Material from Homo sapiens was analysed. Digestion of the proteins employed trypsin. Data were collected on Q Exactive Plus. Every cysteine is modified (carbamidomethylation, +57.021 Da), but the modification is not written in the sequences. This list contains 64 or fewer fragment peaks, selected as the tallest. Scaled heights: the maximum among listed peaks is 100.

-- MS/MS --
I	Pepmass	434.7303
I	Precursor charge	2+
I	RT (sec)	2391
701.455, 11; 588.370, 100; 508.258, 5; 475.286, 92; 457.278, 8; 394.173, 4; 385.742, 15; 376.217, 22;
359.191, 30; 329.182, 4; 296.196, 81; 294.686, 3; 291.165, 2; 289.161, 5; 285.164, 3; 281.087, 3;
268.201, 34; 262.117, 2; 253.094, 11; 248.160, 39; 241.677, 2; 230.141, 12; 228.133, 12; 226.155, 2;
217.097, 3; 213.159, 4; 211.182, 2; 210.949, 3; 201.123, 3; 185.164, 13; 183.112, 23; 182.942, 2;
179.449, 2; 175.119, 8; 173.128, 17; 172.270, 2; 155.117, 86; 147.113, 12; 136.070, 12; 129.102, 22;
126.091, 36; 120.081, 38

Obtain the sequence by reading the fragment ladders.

From precursor m/z 434.7303 and charge 2+, the neutral mass comes to 867.446 Da.

y-ion series, C-terminus onward, starting at 19.018 (water plus a proton):
y1 147.113: +128.095 = K
y2 248.160: +101.047 = T
y3 376.217: +128.057 = Q
y4 475.286: +99.069 = V
y5 588.370: +113.084 = L/I
y6 701.455: +113.085 = L/I
End of the y ladder to MH+: 167.00 = S(+79.97)

Beginning at a proton (1.007), read the b ions from the N-terminus:
b? 281.087: +280.080 = residues left unassigned
b? 394.173: +113.086 = L/I

We match the spectrum to S(ph)LLVQTK, calculated mass 867.447 Da. The ladders do not distinguish L from I.

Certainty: near certain
Assigned peaks:
- y1, 147.11
- y2, 248.16
- y3, 376.22
- y4, 475.29
- y5, 588.37
- y5++, 294.69
- y6, 701.46
- b2, 281.09
- b3, 394.17
- y1-H2O, 129.10
- y3-NH3, 359.19
- y4-H2O, 457.28
- b2-H3PO4, 183.11
- b3-H3PO4, 296.20
- a2, 253.09
- parent-H3PO4++, 385.74
- LV-CO internal, 185.16
- LV internal, 213.16
- VQ internal, 228.13
- VQT internal, 329.18